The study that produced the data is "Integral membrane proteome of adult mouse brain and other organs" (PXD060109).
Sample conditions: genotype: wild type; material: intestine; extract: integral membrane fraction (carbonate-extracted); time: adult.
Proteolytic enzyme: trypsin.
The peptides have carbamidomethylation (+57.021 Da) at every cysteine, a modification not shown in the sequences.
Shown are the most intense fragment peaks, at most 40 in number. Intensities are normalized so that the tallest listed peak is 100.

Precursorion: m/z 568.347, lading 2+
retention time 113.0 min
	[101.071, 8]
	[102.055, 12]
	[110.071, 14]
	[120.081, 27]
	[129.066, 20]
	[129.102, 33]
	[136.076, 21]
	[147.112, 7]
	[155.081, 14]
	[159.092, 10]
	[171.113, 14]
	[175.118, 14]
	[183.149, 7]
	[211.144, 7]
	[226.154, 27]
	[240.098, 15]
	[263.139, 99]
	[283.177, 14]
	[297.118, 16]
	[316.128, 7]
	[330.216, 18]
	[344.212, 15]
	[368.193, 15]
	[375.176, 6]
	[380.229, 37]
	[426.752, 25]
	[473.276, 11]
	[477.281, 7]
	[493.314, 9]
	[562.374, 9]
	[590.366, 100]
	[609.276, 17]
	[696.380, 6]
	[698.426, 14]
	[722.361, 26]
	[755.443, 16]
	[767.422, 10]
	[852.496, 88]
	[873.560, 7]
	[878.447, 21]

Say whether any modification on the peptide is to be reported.
Negative.

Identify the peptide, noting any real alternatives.
1. LGIPGPKPLPF [near certain]

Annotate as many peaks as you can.
Imm-F = 120.081, b2 = 171.113, y2 = 263.139, internal GPK = 283.177, internal PGPK = 380.229, y8 2+ = 426.752, y4 = 473.276, internal PGPKP = 477.281, internal PGPKPL = 590.366, y6 = 698.426, y7 = 755.443, y8 = 852.496, b9 = 873.560